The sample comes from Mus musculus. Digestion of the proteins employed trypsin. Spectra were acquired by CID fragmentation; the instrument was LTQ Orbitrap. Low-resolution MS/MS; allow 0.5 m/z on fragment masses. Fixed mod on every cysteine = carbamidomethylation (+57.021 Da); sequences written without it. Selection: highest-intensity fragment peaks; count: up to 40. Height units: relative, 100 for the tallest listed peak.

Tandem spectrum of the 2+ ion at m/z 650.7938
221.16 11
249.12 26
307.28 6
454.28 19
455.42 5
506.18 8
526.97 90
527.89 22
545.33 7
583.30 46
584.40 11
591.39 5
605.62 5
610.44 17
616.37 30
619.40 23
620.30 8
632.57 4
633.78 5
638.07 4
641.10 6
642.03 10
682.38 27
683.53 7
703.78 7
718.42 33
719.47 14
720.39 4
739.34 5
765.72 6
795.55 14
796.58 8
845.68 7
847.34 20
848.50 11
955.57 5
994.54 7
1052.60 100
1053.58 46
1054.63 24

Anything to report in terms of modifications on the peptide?
Modified: yes (cyclisation to pyroglutamate on the N-terminus).

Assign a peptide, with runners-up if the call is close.
[-17.0265]-QHPCLVEFCK (confidence 0.99)

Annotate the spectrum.
| m/z | ion |
|---|---|
| 307.28 | y2+ |
| 454.28 | y3+ |
| 583.30 | y4+ |
| 682.38 | y5+ |
| 795.55 | y6+ |
| 955.57 | y7+ |
| 1052.60 | y8+ |
| 526.97 | y8++ |
| 249.12 | b2+ |
| 506.18 | b4+ |
| 619.40 | b5+ |
| 718.42 | b6+ |
| 847.34 | b7+ |
| 994.54 | b8+ |
| 221.16 | a2+ |
| 591.39 | a5+ |
| 642.03 | prec-H2O++ |
| 455.42 | y3+ iso1 |
| 584.40 | y4+ iso1 |
| 620.30 | b5+ iso1 |
| 683.53 | y5+ iso1 |
| 719.47 | b6+ iso1 |
| 796.58 | y6+ iso1 |
| 848.50 | b7+ iso1 |
| 1053.58 | y8+ iso1 |

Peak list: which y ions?
y2, y3, y4, y5, y6, y7 and y8.